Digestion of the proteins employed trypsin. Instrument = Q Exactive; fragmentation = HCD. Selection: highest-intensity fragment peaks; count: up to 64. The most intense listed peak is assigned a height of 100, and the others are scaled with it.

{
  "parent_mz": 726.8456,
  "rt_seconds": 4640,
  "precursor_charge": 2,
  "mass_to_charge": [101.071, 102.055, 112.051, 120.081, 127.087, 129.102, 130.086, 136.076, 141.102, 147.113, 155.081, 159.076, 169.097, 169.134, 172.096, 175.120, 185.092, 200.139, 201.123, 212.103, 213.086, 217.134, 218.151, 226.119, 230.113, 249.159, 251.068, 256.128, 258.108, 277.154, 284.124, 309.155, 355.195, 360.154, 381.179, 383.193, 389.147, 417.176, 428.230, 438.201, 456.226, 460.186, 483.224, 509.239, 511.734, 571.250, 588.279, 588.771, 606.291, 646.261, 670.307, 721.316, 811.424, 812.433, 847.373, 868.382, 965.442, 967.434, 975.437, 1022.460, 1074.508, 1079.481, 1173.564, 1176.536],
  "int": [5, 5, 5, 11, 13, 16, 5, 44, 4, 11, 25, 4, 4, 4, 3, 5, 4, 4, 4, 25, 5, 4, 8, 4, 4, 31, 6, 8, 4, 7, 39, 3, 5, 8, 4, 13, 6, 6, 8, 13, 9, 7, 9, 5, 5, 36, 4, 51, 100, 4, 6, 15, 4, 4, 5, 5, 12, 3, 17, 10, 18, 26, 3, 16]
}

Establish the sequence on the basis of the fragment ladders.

For the precursor at m/z 726.8456 in charge state 2+, the neutral mass is 1451.677 Da.

Starting from water plus a proton (19.018), the y series reads from the C-terminus:
y1 147.113: +128.095 = K
y2 218.151: +71.038 = A
y3 381.179: +163.028 = M(+31.99)
y4 438.201: +57.022 = G
y5 509.239: +71.038 = A
y6 606.291: +97.052 = P
y7 721.316: +115.025 = D
y8 868.382: +147.066 = F
y9 965.442: +97.060 = P
y10 1022.460: +57.018 = G
y11 1079.481: +57.021 = G
y12 1176.536: +97.055 = P
MH+ minus the last y ion: 276.15 = maybe L/I + Y; order not shown

So far the sequence reads (276.15 Da)PGGPFDPAGM(diox)AK, with masses in place of the unread parts.

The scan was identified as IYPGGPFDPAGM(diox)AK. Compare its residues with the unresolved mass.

276.15 = IY (calculated 276.147)
Peptide mass: 1451.676 Da (calculated).

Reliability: probable, 90%
Annotated peaks:
- imm. F, 120.081
- internal-PG-CO, 127.087
- y1-H2O, 129.102
- y1-NH3, 130.086
- imm. Y, 136.076
- internal-PA-CO, 141.102
- y1, 147.113
- internal-PG, 155.081
- internal-PA, 169.097
- internal-DP-CO, 185.092
- y2-H2O, 200.139
- y2-NH3, 201.123
- internal-PGG, 212.103
- internal-DP, 213.086
- y2, 218.151
- internal-PAG, 226.119
- a2, 249.159
- b2, 277.154
- internal-DPA, 284.124
- internal-PGGP, 309.155
- internal-PFD, 360.154
- y3, 381.179
- internal-PAGM(diox), 389.147
- internal-GPFD, 417.176
- y4, 438.201
- internal-PGGPF, 456.226
- internal-PAGM(diox)A, 460.186
- y9++, 483.224
- y5, 509.239
- y10++, 511.734
- internal-PGGPFD, 571.250
- y12++, 588.771
- y6, 606.291
- y13++, 670.307
- y7, 721.316
- y8, 868.382
- y9, 965.442
- y10, 1022.460
- y11, 1079.481
- y12, 1176.536